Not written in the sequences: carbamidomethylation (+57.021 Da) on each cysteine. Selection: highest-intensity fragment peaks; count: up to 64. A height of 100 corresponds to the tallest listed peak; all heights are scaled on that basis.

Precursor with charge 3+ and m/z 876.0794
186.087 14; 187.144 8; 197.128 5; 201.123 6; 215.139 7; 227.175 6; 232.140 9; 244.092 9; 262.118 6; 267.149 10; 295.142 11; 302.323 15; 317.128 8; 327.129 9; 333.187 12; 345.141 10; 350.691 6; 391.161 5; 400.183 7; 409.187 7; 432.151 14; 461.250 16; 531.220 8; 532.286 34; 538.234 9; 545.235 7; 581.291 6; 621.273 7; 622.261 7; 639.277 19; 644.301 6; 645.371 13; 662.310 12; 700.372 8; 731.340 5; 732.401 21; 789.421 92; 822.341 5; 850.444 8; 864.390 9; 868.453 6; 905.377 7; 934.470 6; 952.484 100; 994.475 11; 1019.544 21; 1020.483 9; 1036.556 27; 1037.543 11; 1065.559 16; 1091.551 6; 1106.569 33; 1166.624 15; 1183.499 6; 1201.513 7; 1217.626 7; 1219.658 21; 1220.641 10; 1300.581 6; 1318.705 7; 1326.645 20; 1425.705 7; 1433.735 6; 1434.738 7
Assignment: FFNETPGASSYVCTLYGSLAQTGR [99%]
PTMs: only the fixed ones; Chemical formula: C116H172N30O38S; Monoisotopic mass: 2625.2170 Da; Matched intensity: 63%; Bonds covered: 17 of 23; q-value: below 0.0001; Species: Giardia duodenalis
Peak annotations: 187.144 int. TL-CO | 197.128 int. TL-H2O | 201.123 int. SL | 215.139 int. TL | 232.140 y2 | 244.092 int. NE | 262.118 int. FN | 267.149 a2 | 295.142 b2 | 327.129 int. NET-H2O | 333.187 y3 | 345.141 int. NET | 391.161 int. FNE | 400.183 int. PGASS | 409.187 b3 | 461.250 y4 | 532.286 y5 | 538.234 b4 | 621.273 b5-H2O | 639.277 b5 | 645.371 y6 | 732.401 y7 | 789.421 y8 | 864.390 b8 | 934.470 y9-H2O | 952.484 y9 | 994.475 y19 2+ | 1065.559 y10 | 1166.624 y11 | 1183.499 b11-H2O | 1201.513 b11 | 1300.581 b12 | 1326.645 y12 | 1425.705 y13

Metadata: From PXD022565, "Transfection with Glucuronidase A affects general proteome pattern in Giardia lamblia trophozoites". Derived from Giardia duodenalis assemblage B. Experimental condition: strain: WBC6; material: trophozoites; genotype: wild type (untransfected); medium: modified TYI-S-33. The proteins had been digested by trypsin. These are HCD spectra acquired on Q Exactive HF.